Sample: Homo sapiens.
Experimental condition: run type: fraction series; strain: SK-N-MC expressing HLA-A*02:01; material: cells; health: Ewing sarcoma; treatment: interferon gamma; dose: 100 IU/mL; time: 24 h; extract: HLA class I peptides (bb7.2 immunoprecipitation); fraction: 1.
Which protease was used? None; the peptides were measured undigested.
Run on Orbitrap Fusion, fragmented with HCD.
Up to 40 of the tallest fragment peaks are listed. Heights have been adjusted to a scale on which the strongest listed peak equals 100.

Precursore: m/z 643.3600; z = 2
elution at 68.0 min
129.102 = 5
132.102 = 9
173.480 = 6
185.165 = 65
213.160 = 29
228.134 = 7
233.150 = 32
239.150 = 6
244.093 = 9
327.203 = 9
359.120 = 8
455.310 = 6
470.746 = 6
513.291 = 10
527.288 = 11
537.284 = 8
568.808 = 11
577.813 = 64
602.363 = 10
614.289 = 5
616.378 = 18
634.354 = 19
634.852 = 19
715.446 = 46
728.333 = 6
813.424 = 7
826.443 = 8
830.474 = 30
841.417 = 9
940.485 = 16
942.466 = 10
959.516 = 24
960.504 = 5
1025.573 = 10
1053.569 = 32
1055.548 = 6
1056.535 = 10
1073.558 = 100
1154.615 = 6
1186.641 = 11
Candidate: VLNEDVRNLTL (very strong)
Modifications: none; Formula: C55H96N16O19; Theoretical neutral mass: 1284.7038 Da; Precursor mass error: +1.3 ppm; Intensity explained: 88%; Source protein: Rho-associated protein kinase 2 (ROCK2, O75116); Position in protein: 784-794; Neutral mass: 1284.705 Da
Fragment matches: y1 (132.102), y2 (233.150), y5 (616.378), y6 (715.446), y7 (830.474), y8 (959.516), y9 (1073.558), y9++ (537.284), y10 (1186.641), b2 (213.160), b3 (327.203), b7 (826.443), b8 (940.485), b8++ (470.746), b9 (1053.569), b9++ (527.288), b10 (1154.615), b10++ (577.813), y9-H2O (1055.548), y9-NH3 (1056.535), b10-H2O++ (568.808), a2 (185.165), a9 (1025.573), p-H2O++ (634.354), p-NH3++ (634.852), internal LN (228.134), internal NE (244.093), internal NED (359.120)